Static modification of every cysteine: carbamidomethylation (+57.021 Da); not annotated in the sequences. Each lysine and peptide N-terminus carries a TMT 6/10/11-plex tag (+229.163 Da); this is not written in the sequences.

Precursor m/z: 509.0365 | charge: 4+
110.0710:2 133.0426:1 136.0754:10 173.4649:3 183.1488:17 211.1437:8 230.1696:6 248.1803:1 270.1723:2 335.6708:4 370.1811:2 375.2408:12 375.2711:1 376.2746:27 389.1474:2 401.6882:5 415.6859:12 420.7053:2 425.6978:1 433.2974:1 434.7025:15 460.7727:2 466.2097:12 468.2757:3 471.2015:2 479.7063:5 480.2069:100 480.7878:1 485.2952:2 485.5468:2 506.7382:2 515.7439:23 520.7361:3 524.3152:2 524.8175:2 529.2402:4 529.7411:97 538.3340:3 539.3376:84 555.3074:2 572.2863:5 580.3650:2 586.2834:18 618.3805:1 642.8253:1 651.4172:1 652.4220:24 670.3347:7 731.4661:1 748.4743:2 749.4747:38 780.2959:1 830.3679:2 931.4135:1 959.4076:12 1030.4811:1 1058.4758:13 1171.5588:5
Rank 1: THSDCEVIIPLYK
Estimated probability: 90%
Chemical formula: C86[13C]8H151N19[15N]2O26S
Precursor error: +4.9 ppm
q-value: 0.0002
Residues whose order the peaks leave open: T1-H2
Peak labels: 376.2746: y1, 539.3376: y2, 270.1723: y2++, 652.4220: y3, 749.4747: y4, 375.2408: y4++, 468.2757: b2, 555.3074: b3, 670.3347: b4, 335.6708: b4++, 830.3679: b5, 415.6859: b5++, 959.4076: b6, 480.2069: b6++, 1058.4758: b7, 529.7411: b7++, 1171.5588: b8, 586.2834: b8++, 642.8253: b9++, 731.4661: y4-H2O, 471.2015: b6-H2O++, 520.7361: b7-H2O++, 931.4135: a6, 1030.4811: a7, 183.1488: internal IP-CO, 211.1437: internal IP, 389.1474: internal CEV, 110.0710: imm. H, 133.0426: imm. C(cam), 136.0754: imm. Y, 230.1696: whole tag

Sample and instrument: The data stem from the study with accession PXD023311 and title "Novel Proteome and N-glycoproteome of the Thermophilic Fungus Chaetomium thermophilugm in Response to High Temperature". Origin (species): Thermochaetoides thermophila. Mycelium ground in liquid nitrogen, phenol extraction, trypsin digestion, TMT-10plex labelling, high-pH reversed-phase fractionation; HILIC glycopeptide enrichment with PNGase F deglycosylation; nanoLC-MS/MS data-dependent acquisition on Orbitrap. The sample: strain: CGMCC 3.17990; material: mycelium; medium: CCM medium; time: 3 days growth; temperature: 30, 50 and 55 °C mixed in one TMT set; fraction: 3. Protease used: trypsin. Acquired on Q Exactive Plus with HCD.